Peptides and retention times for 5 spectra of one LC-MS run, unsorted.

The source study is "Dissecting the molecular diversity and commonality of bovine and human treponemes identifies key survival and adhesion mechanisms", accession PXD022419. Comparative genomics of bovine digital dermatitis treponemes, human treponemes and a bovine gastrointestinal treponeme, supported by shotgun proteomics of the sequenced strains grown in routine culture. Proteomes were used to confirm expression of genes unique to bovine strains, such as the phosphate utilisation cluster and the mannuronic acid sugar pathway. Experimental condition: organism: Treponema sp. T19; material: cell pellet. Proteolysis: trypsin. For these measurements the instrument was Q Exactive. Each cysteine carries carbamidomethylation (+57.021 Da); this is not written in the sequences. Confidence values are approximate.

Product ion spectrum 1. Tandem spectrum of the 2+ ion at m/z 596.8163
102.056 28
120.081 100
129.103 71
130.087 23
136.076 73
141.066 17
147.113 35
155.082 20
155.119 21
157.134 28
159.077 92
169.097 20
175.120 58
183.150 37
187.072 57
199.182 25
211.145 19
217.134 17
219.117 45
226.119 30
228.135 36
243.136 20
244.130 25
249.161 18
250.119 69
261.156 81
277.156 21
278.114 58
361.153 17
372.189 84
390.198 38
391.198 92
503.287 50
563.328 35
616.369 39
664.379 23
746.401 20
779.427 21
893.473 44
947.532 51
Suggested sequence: DAINYLIENK
P(correct): 0.99
Next best: none close
Assignments:
- 102.056: imm(E)
- 129.103: y_1-H2O
- 130.087: y_1-NH3
- 136.076: imm(Y)
- 147.113: y_1
- 159.077: a_2
- 187.072: b_2
- 244.130: y_2-NH3
- 261.156: y_2
- 372.189: y_3-H2O
- 390.198: y_3
- 391.198: internal INY
- 503.287: y_4
- 616.369: y_5
- 779.427: y_6
- 893.473: y_7
Retention time: 54.5 min

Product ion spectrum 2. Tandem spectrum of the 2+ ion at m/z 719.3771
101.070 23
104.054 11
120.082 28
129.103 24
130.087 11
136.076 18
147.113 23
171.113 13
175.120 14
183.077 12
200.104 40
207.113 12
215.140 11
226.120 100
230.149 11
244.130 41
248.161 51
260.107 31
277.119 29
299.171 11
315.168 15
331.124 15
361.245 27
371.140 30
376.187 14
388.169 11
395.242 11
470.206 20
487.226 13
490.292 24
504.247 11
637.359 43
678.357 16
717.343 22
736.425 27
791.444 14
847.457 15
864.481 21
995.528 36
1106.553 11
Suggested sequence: GSVAQMQVFEITK
P(correct): 0.99
Next best: none close
Assignments:
- 101.070: imm(Q)
- 104.054: imm(M)
- 120.082: imm(F)
- 129.103: y_1-H2O
- 130.087: y_1-NH3
- 147.113: y_1
- 171.113: internal VA
- 200.104: internal AQ
- 215.140: internal IT
- 226.120: b_3-H2O
- 230.149: y_2-H2O
- 244.130: b_3
- 248.161: y_2
- 260.107: internal QM
- 277.119: internal FE
- 299.171: internal VAQ
- 315.168: b_4
- 361.245: y_3
- 376.187: internal VFE
- 388.169: internal QMQ
- 490.292: y_4
- 504.247: internal QVFE
- 637.359: y_5
- 736.425: y_6
- 847.457: y_7-NH3
- 864.481: y_7
- 995.528: y_8
- 1106.553: y_9-NH3
Retention time: 54.3 min

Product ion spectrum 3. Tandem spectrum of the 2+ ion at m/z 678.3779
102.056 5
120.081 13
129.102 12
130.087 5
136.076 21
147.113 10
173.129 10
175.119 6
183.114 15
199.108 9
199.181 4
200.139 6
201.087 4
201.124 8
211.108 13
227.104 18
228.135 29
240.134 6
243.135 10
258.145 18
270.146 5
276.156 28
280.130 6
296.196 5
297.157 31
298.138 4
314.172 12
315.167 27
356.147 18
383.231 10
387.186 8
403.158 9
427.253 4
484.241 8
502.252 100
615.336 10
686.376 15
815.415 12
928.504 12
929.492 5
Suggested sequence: LNSLLEALPEEK
P(correct): 0.99
Next best: none close
Assignments:
- 102.056: imm(E)
- 129.102: y_1-H2O
- 130.087: y_1-NH3
- 147.113: y_1
- 173.129: internal SL-CO
- 183.114: internal SL-H2O
- 199.108: internal PE-CO
- 200.139: a_2
- 201.087: internal EA
- 201.124: internal SL
- 211.108: b_2-NH3
- 227.104: internal PE
- 228.135: b_2
- 243.135: internal LE
- 258.145: y_2-H2O
- 276.156: y_2
- 297.157: b_3-H2O
- 298.138: b_3-NH3
- 314.172: internal LEA
- 315.167: b_3
- 356.147: internal PEE
- 387.186: y_3-H2O
- 427.253: internal LLEA
- 484.241: y_4-H2O
- 502.252: y_4
- 615.336: y_5
- 686.376: y_6
- 815.415: y_7
- 928.504: y_8
Retention time: 56.2 min

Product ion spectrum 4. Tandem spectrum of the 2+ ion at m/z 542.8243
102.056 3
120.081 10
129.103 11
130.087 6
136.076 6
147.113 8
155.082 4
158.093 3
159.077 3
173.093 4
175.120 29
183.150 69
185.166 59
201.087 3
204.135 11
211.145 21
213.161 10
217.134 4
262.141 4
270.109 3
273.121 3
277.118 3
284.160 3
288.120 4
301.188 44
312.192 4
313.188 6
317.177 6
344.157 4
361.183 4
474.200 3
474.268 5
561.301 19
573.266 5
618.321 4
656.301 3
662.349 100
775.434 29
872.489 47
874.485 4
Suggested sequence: LVPITSIADR
P(correct): 0.99
Next best: none close
Assignments:
- 158.093: y_1-NH3
- 175.120: y_1
- 183.150: internal PI-CO
- 185.166: a_2
- 211.145: internal PI
- 213.161: b_2
- 273.121: y_2-NH3
- 312.192: internal PIT
- 344.157: y_3-NH3
- 361.183: y_3
- 474.268: y_4
- 561.301: y_5
- 662.349: y_6
- 775.434: y_7
- 872.489: y_8
Retention time: 46.5 min

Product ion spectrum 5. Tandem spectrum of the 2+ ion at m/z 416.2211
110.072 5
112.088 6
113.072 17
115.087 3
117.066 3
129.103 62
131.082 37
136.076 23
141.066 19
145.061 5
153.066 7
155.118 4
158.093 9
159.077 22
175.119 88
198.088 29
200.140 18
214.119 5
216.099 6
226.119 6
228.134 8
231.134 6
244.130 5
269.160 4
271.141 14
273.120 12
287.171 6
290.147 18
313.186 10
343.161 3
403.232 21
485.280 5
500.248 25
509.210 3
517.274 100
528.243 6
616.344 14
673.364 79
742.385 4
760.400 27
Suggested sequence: ASGVNIDR
P(correct): 0.99
Next best: none close
Assignments:
- 112.088: imm(R-NH3)
- 117.066: internal SG-CO
- 131.082: a_2
- 141.066: b_2-H2O
- 145.061: internal SG
- 158.093: y_1-NH3
- 159.077: b_2
- 175.119: y_1
- 198.088: b_3-H2O
- 200.140: internal NI-CO
- 214.119: internal VN
- 216.099: b_3
- 226.119: internal SGV-H2O
- 228.134: internal NI
- 244.130: internal SGV
- 271.141: internal GVN
- 273.120: y_2-NH3
- 290.147: y_2
- 343.161: internal NID
- 403.232: y_3
- 500.248: y_4-NH3
- 517.274: y_4
- 616.344: y_5
- 673.364: y_6
- 742.385: y_7-H2O
- 760.400: y_7
Retention time: 21.8 min